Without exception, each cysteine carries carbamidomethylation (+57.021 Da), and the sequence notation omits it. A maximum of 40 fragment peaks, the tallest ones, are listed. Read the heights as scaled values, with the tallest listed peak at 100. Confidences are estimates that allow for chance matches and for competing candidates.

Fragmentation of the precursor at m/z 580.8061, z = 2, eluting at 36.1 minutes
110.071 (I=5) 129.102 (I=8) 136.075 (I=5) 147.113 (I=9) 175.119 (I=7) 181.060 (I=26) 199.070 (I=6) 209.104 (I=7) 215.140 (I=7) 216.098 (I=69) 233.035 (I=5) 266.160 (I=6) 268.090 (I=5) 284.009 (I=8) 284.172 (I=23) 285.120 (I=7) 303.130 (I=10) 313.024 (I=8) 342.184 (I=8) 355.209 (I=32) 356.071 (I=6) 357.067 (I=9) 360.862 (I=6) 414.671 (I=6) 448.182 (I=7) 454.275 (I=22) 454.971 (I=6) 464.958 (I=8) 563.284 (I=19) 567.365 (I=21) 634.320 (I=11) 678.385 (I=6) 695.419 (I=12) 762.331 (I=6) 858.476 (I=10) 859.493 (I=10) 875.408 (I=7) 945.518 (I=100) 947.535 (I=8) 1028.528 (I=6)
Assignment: SQSYQLVAHK (confidence 99%)
PTMs: none
Error: -0.8 ppm
Bonds covered: 8 of 9
Source protein: Zinc finger protein 544 (ZNF544, Q6NX49)
Organism: Homo sapiens
Precursor neutral mass: 1159.598 Da
Assigned peaks: 945.52 [y8]; 216.10 [b2]; 355.21 [y3]; 284.17 [y2]; 454.28 [y4]; 567.37 [y5]; 695.42 [y6]; 303.13 [b3]; 858.48 [y7]; 147.11 [y1]; 129.10 [y1-H2O]; 285.12 [b3-H2O]; 448.18 [b4-H2O]; 209.10 [internal AH]; 678.39 [y6-NH3]; 266.16 [y2-H2O]; 199.07 [b2-NH3]; 110.07 [H immonium]; 136.08 [Y immonium]

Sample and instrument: Sample origin: Homo sapiens. How were the ions fragmented? By HCD.